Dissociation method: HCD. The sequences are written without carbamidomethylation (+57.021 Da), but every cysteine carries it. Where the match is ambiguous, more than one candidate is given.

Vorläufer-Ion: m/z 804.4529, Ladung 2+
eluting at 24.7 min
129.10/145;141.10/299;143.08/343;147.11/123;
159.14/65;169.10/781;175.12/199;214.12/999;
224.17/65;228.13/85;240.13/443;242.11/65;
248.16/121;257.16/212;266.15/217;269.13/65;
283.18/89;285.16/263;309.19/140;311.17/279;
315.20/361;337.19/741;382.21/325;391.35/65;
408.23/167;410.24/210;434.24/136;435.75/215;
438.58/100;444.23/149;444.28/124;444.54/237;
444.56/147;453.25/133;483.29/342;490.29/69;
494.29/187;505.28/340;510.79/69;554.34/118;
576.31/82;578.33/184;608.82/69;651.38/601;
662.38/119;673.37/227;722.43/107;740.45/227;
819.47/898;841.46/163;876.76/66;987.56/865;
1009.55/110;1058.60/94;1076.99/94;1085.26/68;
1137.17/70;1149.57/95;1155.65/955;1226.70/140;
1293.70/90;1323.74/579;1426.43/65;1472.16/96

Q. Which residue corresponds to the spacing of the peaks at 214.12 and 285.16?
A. The gap equals 71.04 and corresponds to alanine (A), which has a residue mass of 71.04.

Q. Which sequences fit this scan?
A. AAAAPAPAPAPAPAPAPAK (confidence 99%)

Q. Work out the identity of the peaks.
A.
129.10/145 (y_1-H2O);141.10/299 (AP-CO internal);143.08/343 (b_2);147.11/123 (y_1);
159.14/65 (n/a);169.10/781 (AP internal);175.12/199 (n/a);214.12/999 (b_3);
224.17/65 (n/a);228.13/85 (n/a);240.13/443 (AAP internal);242.11/65 (n/a);
248.16/121 (n/a);257.16/212 (a_4);266.15/217 (PAP internal);269.13/65 (n/a);
283.18/89 (n/a);285.16/263 (b_4);309.19/140 (n/a);311.17/279 (AAAP internal);
315.20/361 (y_3);337.19/741 (APAP internal);382.21/325 (b_5);391.35/65 (n/a);
408.23/167 (n/a);410.24/210 (y_9²⁺);434.24/136 (PAPAP internal);435.75/215 (n/a);
438.58/100 (n/a);444.23/149 (n/a);444.28/124 (n/a);444.54/237 (n/a);
444.56/147 (n/a);453.25/133 (b_6);483.29/342 (y_5);490.29/69 (n/a);
494.29/187 (y_11²⁺);505.28/340 (PAPAPA internal);510.79/69 (n/a);554.34/118 (y_6);
576.31/82 (n/a);578.33/184 (y_13²⁺);608.82/69 (n/a);651.38/601 (y_7);
662.38/119 (y_15²⁺);673.37/227 (n/a);722.43/107 (y_8);740.45/227 (n/a);
819.47/898 (y_9);841.46/163 (n/a);876.76/66 (n/a);987.56/865 (y_11);
1009.55/110 (n/a);1058.60/94 (y_12);1076.99/94 (n/a);1085.26/68 (n/a);
1137.17/70 (n/a);1149.57/95 (n/a);1155.65/955 (y_13);1226.70/140 (y_14);
1293.70/90 (b_16);1323.74/579 (y_15);1426.43/65 (n/a);1472.16/96 (n/a)

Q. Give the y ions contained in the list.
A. y1, y3, y5, y6, y7, y8, y9, y11, y12, y13, y14 and y15.

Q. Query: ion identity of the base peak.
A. The peak at m/z 214.12 is b_3: the first 3 residues (AAA), charge 1+.

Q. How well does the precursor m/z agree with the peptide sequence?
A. The calculated m/z is 804.4488, so the error is +5.0 ppm.